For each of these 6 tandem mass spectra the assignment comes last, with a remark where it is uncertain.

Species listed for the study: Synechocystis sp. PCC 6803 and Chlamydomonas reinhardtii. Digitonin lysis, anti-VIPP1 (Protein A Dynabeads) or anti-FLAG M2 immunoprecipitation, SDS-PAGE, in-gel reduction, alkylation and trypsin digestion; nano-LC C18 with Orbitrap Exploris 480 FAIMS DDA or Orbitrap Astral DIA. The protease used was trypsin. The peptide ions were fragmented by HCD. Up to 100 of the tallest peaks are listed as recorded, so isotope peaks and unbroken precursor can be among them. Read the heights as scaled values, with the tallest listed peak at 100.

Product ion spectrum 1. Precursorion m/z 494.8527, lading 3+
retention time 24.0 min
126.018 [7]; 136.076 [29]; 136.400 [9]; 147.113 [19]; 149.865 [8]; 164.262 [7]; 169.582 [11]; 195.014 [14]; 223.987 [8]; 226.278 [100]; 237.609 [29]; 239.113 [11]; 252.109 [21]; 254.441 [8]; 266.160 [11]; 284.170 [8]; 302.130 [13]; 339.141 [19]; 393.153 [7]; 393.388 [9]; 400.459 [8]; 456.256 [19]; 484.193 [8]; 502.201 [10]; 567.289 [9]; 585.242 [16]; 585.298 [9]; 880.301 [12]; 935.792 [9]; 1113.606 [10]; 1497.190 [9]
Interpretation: no peptide assigned

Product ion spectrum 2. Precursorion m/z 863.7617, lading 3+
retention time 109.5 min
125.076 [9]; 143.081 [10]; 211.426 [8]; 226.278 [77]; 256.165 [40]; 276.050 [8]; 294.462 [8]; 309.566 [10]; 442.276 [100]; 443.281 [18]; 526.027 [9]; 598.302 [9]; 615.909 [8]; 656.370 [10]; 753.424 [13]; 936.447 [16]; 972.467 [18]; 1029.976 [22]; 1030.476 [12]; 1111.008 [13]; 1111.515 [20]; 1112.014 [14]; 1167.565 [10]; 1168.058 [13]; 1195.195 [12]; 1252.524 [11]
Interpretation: unidentified

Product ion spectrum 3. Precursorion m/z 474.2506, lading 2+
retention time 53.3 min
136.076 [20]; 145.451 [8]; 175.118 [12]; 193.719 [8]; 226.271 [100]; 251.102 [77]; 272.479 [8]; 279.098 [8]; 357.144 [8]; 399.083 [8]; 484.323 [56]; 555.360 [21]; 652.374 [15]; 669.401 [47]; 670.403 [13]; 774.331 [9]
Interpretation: DYNAPVLR (confidence 90%)
From protein: Large ribosomal subunit protein bL25 beta domain-containing protein (CHLRE_02g081450v5, A0A2K3E0K7)
Stretches of unproven order: D1-Y2, P5-L7
Ions assigned: 251.102 a2+, 484.323 y4+, 669.401 y6+, 555.360 y5+, 136.076 immonium Y, 652.374 y6-NH3+, 670.403 y6+ M+1, 175.118 y1+, 279.098 b2+

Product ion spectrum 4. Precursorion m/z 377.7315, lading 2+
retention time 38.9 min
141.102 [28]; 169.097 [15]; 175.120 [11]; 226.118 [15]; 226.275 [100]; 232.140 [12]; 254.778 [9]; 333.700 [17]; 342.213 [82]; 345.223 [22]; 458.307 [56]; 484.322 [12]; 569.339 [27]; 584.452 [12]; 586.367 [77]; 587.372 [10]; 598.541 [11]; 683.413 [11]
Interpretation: APQLLGR (confidence 98%)
Stretches of unproven order: none
Ions assigned: 342.213 y6++, 586.367 y5+, 458.307 y4+, 141.102 a2+, 569.339 y5-NH3+, 345.223 y3+, 333.700 y6-NH3++, 169.097 b2+, 226.118 int(PQ), 232.140 y2+, 175.120 y1+, 683.413 y6+, 587.372 y5+ M+1

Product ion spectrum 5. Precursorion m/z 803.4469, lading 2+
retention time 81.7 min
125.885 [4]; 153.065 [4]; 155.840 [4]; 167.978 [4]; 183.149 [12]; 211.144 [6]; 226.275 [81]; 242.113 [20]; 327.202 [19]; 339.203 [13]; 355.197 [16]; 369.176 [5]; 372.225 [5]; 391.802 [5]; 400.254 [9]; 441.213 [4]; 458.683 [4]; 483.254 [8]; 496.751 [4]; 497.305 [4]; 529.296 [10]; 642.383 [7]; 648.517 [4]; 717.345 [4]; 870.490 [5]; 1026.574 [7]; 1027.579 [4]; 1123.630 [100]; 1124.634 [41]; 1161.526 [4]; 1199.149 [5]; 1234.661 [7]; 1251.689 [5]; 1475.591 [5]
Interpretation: unknown

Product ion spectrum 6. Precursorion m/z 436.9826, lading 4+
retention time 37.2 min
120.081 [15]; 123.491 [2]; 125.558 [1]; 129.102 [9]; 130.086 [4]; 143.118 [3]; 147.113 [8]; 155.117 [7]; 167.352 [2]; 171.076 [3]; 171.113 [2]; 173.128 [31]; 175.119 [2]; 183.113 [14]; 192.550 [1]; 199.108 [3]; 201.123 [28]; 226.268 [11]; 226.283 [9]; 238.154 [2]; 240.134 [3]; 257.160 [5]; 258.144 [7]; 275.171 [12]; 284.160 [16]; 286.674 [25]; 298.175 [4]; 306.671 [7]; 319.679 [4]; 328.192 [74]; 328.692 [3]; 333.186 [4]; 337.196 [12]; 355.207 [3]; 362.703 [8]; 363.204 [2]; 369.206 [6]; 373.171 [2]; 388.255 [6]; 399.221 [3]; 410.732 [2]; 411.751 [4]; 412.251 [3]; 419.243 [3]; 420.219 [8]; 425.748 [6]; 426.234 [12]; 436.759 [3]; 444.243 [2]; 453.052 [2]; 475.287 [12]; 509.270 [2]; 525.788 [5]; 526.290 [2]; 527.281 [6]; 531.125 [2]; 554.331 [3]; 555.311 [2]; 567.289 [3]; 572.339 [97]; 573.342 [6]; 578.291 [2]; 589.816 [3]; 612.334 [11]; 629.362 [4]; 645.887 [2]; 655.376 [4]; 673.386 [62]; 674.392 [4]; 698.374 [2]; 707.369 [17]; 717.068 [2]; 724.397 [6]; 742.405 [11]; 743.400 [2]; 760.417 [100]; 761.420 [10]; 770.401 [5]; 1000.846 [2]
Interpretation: RKLDSHLAEQFSTGR (confidence 90%)
From protein: 40S ribosomal protein S8 (CHLRE_06g272800v5, A8HVQ1)
Stretches of unproven order: R1-D4, S5-H6, A8-E9, T13-G14
Ions assigned: 120.081 immonium F, 420.219 y4+, 369.206 b6++, 425.748 b7++, 525.788 b9++, 257.160 b4++, 333.186 y3+, 589.816 b10++, 567.289 y5+, 175.119 y1+, 526.290 b9++ M+1